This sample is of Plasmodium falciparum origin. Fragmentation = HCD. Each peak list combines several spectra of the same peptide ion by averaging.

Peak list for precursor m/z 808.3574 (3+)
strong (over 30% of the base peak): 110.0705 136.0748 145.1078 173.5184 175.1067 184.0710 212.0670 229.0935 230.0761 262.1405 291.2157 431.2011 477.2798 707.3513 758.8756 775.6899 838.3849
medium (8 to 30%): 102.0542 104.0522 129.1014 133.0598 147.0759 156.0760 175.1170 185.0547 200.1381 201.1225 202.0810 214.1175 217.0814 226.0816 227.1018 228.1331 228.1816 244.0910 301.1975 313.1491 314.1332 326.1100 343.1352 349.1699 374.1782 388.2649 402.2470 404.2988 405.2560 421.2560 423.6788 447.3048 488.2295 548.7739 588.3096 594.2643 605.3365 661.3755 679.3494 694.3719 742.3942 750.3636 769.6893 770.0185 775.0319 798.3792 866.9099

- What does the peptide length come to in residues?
  It has 18 residues.

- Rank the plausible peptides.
  (itraq4)-NGDYLMYNNGLS(ph)DHQGEK(itraq4), probability 0.90; or (itraq4)-NGDYLMY(ph)NNGLSDHQGEK(itraq4), probability 0.10

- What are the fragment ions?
  102.0542 (immonium E), 104.0522 (immonium M), 110.0705 (immonium H), 136.0748 (immonium Y), 145.1078 (intact tag), 291.2157 (y(1)), 402.2470 (y(2)-H2O), 431.2011 (b(3)), 477.2798 (y(3)), 548.7739 (y(9)-H3PO4^2+), 588.3096 (y(4)-NH3), 594.2643 (b(4)), 605.3365 (y(4)), 679.3494 (a(5)), 707.3513 (b(5)), 742.3942 (y(5)), 775.6899 (precursor-H3PO4^3+), 838.3849 (b(6))

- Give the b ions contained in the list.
  b3, b4, b5 and b6.

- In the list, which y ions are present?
  y1, y3, y4 and y5.